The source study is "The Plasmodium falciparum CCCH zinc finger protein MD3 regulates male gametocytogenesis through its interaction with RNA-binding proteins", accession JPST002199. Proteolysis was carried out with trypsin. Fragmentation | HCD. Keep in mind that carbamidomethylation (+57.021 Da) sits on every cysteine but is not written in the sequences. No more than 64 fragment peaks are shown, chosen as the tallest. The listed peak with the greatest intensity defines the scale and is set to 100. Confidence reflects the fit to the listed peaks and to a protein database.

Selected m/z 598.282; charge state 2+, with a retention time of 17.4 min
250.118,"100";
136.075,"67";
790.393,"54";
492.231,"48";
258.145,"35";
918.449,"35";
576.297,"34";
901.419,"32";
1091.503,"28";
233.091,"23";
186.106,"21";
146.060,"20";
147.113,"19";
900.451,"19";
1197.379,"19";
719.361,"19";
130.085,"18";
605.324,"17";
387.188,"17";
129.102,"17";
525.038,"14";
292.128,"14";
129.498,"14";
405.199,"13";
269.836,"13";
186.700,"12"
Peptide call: NYQANISEEK
Confidence: confident, 99%
Elemental formula: C50H78N14O20
Calculated monoisotopic mass: 1194.5517 Da
Intensity explained: 73%
Bond coverage: 7 of 9
Fragment assignments:
| m/z | ion |
|---|---|
| 250.118 | a2 |
| 136.075 | immonium Y |
| 790.393 | y7 |
| 492.231 | y4 |
| 258.145 | y2-H2O |
| 918.449 | y8 |
| 901.419 | y8-NH3 |
| 147.113 | y1 |
| 900.451 | y8-H2O |
| 719.361 | y6 |
| 130.085 | y1-NH3 |
| 605.324 | y5 |
| 387.188 | y3-H2O |
| 129.102 | y1-H2O |
| 292.128 | int YQ |
| 405.199 | y3 |